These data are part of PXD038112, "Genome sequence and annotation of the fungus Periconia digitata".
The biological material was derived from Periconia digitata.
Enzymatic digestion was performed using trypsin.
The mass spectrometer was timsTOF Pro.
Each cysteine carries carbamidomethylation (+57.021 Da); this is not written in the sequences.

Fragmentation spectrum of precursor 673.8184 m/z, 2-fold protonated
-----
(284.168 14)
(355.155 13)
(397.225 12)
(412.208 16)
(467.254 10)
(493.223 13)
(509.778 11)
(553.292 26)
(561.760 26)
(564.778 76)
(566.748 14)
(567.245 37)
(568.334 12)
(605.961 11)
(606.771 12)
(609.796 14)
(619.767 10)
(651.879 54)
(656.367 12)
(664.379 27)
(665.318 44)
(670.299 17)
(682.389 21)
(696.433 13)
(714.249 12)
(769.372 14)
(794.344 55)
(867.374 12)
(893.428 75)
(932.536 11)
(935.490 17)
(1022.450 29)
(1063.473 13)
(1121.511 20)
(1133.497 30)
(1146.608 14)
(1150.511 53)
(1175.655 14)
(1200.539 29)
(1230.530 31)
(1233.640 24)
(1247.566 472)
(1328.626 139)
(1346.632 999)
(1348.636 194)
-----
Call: VPQEVTDMYHK
Conf.: very high, 99%
Formula: C59H91N15O19S | Monoisotopic mass: 1345.6336 Da | Precursor error: -8.5 ppm | Bond coverage: 8 of 10 | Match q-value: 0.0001 | Protein match: Transketolase (PDIGIT_LOCUS14142, A0A9W4XQW2) | Residues: 290-300 | Protein's organism: Periconia digitata | Order taken from the database: T6-D7, M8-Y9
Interpreted peaks:
  284.168 y2
  553.292 b5
  566.748 y9-H2O^2
  567.245 y9-NH3^2
  665.318 precursor-NH3^2
  670.299 int(PQEVTD)
  769.372 b7
  794.344 y6
  893.428 y7
  1022.450 y8
  1063.473 b9
  1133.497 y9-NH3
  1150.511 y9
  1200.539 b10
  1230.530 y10-NH3
  1247.566 y10
  1346.632 precursor